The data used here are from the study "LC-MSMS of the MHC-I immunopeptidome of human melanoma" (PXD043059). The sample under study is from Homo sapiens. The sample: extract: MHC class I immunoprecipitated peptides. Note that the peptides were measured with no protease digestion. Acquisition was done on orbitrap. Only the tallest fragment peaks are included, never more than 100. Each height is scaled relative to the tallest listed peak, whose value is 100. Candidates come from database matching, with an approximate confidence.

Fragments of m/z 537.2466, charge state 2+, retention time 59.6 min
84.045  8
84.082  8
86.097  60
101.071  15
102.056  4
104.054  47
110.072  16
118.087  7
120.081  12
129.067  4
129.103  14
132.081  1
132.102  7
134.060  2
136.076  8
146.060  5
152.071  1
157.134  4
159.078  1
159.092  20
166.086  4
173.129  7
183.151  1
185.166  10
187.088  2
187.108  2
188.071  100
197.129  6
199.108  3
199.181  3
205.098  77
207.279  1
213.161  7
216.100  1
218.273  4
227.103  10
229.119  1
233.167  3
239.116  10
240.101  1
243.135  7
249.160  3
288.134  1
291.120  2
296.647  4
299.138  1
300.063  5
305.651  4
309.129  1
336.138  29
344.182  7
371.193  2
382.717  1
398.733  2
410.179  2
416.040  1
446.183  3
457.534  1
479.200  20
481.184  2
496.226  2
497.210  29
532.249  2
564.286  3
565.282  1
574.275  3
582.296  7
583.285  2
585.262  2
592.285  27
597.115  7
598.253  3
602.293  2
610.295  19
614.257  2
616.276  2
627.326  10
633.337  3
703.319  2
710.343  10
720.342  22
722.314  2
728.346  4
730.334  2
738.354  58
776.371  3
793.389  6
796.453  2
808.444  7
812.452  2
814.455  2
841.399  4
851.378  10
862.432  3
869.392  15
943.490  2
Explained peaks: 84.05 = Q-NH3 immonium | 86.10 = L/I immonium | 101.07 = Q immonium | 104.05 = M immonium | 110.07 = H immonium | 159.09 = W immonium | 187.09 = y1-H2O | 205.10 = y1 | 216.10 = int TN | 239.12 = b2 | 240.10 = b5-H2O++ | 296.65 = b6-H2O++ | 305.65 = b6++ | 336.14 = y2 | 410.18 = b4 | 446.18 = y3-H2O | 479.20 = b5-H2O | 497.21 = b5 | 582.30 = a6 | 592.29 = b6-H2O | 610.30 = b6 | 703.32 = y6-H2O | 720.34 = b7-H2O | 738.35 = b7 | 841.40 = a8 | 851.38 = b8-H2O | 869.39 = b8
Suggested sequence: HTNGSIQMW [0.99]
PTMs: none
Formula: C46H68N14O14S
Mass error: +2.5 ppm
Backbone bonds with an ion: 6 of 8
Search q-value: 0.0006
Precursor neutral mass: 1072.479 Da